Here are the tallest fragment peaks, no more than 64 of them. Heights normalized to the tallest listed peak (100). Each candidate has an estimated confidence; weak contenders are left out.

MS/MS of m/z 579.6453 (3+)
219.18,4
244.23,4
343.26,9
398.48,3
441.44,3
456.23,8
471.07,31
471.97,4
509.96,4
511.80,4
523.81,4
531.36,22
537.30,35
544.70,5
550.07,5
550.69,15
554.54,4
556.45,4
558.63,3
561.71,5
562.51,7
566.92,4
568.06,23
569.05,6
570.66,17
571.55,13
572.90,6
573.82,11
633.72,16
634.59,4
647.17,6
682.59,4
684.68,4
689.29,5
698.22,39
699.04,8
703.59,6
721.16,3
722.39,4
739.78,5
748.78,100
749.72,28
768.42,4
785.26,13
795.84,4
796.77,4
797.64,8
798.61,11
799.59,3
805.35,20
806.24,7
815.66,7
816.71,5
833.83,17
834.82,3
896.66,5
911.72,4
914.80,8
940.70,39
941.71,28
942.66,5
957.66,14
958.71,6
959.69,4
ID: AGLTEDELLLQIHER, probability 99%
Molecular formula: C75H125N21O26
Theoretical neutral mass: 1735.9105 Da
Precursor error: +2.1 ppm
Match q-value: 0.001
Neutral mass: 1735.914 Da
Residues the ladder does not order: D6-R15
Annotation: 343.26 (b4) | 537.30 (y13 3+ or y4-NH3) | 573.82 (parent-H2O 3+) | 633.72 (y10 2+) | 698.22 (y11 2+) | 748.78 (y12 2+) | 805.35 (y13 2+) | 833.83 (y14 2+)

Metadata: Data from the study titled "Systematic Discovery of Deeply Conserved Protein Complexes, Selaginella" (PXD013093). Organism: Selaginella moellendorffii. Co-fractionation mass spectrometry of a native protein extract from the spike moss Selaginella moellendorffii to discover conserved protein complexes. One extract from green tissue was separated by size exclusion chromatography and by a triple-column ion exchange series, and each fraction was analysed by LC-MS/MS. Sample details: run type: fraction series; material: green tissue; extract: native protein extract, size exclusion chromatography; fraction: SEC fraction 23. Peptides were generated by digestion with trypsin. The instrument was Orbitrap Fusion Lumos. Fragment m/z values are accurate only to about 0.5.